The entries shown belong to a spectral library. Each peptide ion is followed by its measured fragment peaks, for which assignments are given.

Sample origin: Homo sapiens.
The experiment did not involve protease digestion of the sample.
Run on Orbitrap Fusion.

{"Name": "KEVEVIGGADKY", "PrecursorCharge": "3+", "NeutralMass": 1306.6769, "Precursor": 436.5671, "msms": [[102.055, 5, "imm E"], [110.071, 19], [115.050, 5], [120.081, 62], [129.066, 6], [129.102, 100], [136.076, 14, "imm Y"], [141.066, 6], [143.118, 6], [147.113, 6], [173.092, 5], [173.440, 57], [173.449, 7], [183.149, 13], [186.087, 6, "internal GGA"], [201.124, 5], [209.092, 8], [213.124, 9], [226.119, 37], [229.119, 14], [231.173, 5], [234.145, 6], [240.134, 8, "b2-18"], [244.130, 27], [244.166, 6], [252.110, 7], [258.145, 22, "b2"], [297.156, 4], [301.115, 7, "internal GGAD"], [306.186, 9], [310.177, 17, "y2"], [313.673, 5], [314.752, 5], [314.786, 8], [314.808, 7], [339.202, 7, "b3-18"], [356.060, 5], [357.214, 23, "b3"], [361.222, 6], [363.206, 24], [375.235, 7], [379.690, 5], [387.207, 7], [390.197, 5], [419.131, 5], [425.206, 15, "y3"], [429.210, 6], [440.250, 5], [450.235, 5], [458.260, 7, "a4"], [468.246, 6, "b4-18"], [474.303, 47], [481.849, 8], [486.256, 27, "b4"], [518.890, 5], [557.329, 18, "a5"], [567.312, 22, "b5-18"], [585.325, 51, "b5"], [610.284, 46, "y6"], [639.291, 11], [668.384, 17], [725.406, 56], [737.396, 9], [874.376, 8]]}
Certainty: 99%

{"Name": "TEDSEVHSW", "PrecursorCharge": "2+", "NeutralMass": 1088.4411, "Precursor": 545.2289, "msms": [[101.069, 7], [102.055, 13, "imm E"], [110.071, 47, "imm H"], [129.102, 12], [136.076, 9], [140.071, 28], [141.066, 7], [158.081, 5], [165.055, 5], [168.066, 19], [182.081, 10], [185.092, 21], [188.071, 6], [199.072, 6, "internal SE-18"], [203.103, 100, "a2"], [205.097, 5, "y1"], [213.088, 7, "b2-18"], [217.082, 5, "internal SE"], [225.099, 29, "internal HS"], [227.066, 5], [231.098, 38, "b2"], [233.129, 7], [235.119, 12], [237.135, 15, "internal VH"], [239.154, 7], [266.161, 4], [292.130, 12, "y2"], [294.181, 9], [314.098, 14, "internal EDS-18"], [317.145, 18], [317.176, 10], [324.167, 5, "internal VHS"], [331.115, 6], [332.109, 13, "internal EDS"], [346.124, 6, "b3"], [363.214, 8], [373.135, 15], [394.709, 5], [411.178, 34, "y3-18"], [425.179, 7], [425.215, 5], [429.189, 54, "y3"], [431.240, 6], [453.210, 13, "internal SEVH"], [510.247, 7, "y4-18"], [517.326, 7], [522.231, 5], [528.256, 10, "y4"], [528.294, 21], [540.242, 30], [568.237, 38], [637.259, 7], [655.269, 25], [657.300, 7, "y5"], [691.363, 5], [726.323, 7, "y6-18"], [744.333, 18, "y6"], [774.409, 8], [784.311, 5], [788.410, 14], [841.348, 20, "y7-18"], [859.360, 44, "y7"], [970.389, 6, "y8-18"], [988.404, 7, "y8"]]}
Certainty: 99%

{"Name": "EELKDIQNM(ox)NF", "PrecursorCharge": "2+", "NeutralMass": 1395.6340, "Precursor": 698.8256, "msms": [[102.055, 11, "a1"], [120.081, 70, "imm F"], [129.102, 63], [136.076, 11], [166.086, 13, "y1"], [173.439, 22], [181.061, 22], [189.088, 22], [195.076, 13], [198.087, 13], [213.087, 14], [217.082, 29], [221.092, 17], [223.108, 15], [231.044, 14], [231.098, 40, "a2"], [241.082, 31, "b2-18"], [242.186, 21, "internal LK"], [243.109, 9, "internal QN"], [245.059, 12], [246.076, 21], [259.093, 62, "b2"], [262.085, 45, "internal NM(ox)"], [263.069, 13], [263.102, 22, "y2-17"], [280.129, 28, "y2"], [286.104, 23], [304.114, 19], [354.166, 22, "b3-18"], [357.214, 19, "internal LKD"], [373.118, 12], [377.113, 21], [427.165, 10, "y3"], [461.117, 22], [468.247, 11], [485.272, 10, "internal KDIQ"], [487.161, 10], [488.145, 11], [518.259, 19], [550.258, 13, "b9-18(2+)"], [559.265, 13, "b9(2+)"], [567.262, 10], [579.279, 26], [582.288, 13], [597.289, 100, "b5-18"], [615.300, 45, "b5"], [682.374, 25], [689.203, 15], [708.320, 16], [710.374, 57, "b6-18"], [727.401, 21], [728.386, 35, "b6"], [743.215, 16], [802.286, 8], [838.431, 42, "b7-18"], [856.444, 32, "b7"], [935.447, 19], [952.474, 24, "b8-18"], [970.485, 14, "b8"], [974.462, 21], [1053.511, 9], [1074.558, 9, "y9-64"], [1168.547, 17], [1232.543, 10]]}
Certainty: 99%

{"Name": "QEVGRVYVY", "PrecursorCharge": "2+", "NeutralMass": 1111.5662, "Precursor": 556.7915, "msms": [[102.055, 4, "imm E"], [110.071, 3], [113.071, 4], [120.080, 6], [129.102, 4], [136.076, 32, "imm Y"], [141.066, 13], [158.092, 28], [165.055, 12], [173.437, 3], [173.446, 10], [182.082, 20, "y1"], [185.165, 2], [186.088, 13], [212.103, 6], [213.160, 9], [240.098, 4, "b2-18"], [243.133, 2], [247.107, 9], [290.113, 5], [293.113, 16], [324.202, 2], [326.244, 4], [349.150, 8], [374.183, 7], [389.250, 2], [391.208, 2], [417.929, 2], [487.268, 2], [536.320, 10], [547.786, 5, "prec-18(2+)"], [576.290, 6], [583.357, 6], [589.381, 2], [601.365, 3], [609.337, 6], [617.374, 3], [661.377, 7], [672.348, 3], [689.375, 11], [693.393, 10], [699.379, 2, "y5"], [708.403, 5], [718.423, 6], [729.396, 2], [746.418, 17], [756.406, 33, "y6"], [764.431, 63], [774.464, 14], [785.432, 3], [802.455, 13], [817.455, 6], [827.442, 6], [855.473, 29, "y7"], [871.945, 2], [872.037, 2], [897.447, 4], [903.506, 12, "a8"], [914.475, 4, "b8-17"], [927.494, 100], [931.497, 16, "b8"], [984.518, 3, "y8"], [998.535, 13], [1008.514, 22]]}
Certainty: 98%

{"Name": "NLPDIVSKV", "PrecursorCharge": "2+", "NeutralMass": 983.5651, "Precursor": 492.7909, "msms": [[102.054, 11], [110.071, 5], [118.086, 2, "y1"], [120.081, 8], [124.039, 4], [129.102, 38], [132.102, 7], [136.076, 2], [138.092, 2], [141.102, 9], [155.118, 21], [159.077, 2], [173.440, 7], [183.113, 31], [185.092, 6], [185.165, 3], [188.038, 2], [197.128, 2], [200.139, 100, "a2"], [201.087, 7], [201.124, 4], [205.064, 6], [213.087, 43], [216.134, 18], [228.135, 6, "b2"], [229.119, 3], [243.134, 6], [245.077, 2], [246.181, 10, "y2"], [298.176, 7], [315.204, 3, "y3-18"], [316.435, 2], [316.463, 3], [316.486, 2], [316.526, 2], [326.171, 55, "internal LPD"], [329.691, 3], [333.214, 20, "y3"], [336.132, 2], [354.140, 8], [379.228, 13, "y7(2+)"], [385.209, 4], [397.243, 12], [421.248, 3], [421.306, 4], [421.345, 3], [421.380, 3], [425.241, 20, "b8-18(2+)"], [432.282, 9, "y4"], [484.280, 4, "prec-17(2+)"], [512.271, 12, "internal PDIVS"], [538.262, 3], [545.366, 11, "y5"], [557.376, 2], [609.296, 2], [610.301, 6], [640.367, 6, "internal PDIVSK"], [658.379, 4], [660.393, 8, "y6"], [757.445, 45, "y7"], [878.961, 3], [879.083, 3], [880.520, 4], [884.684, 3]]}
Certainty: 99%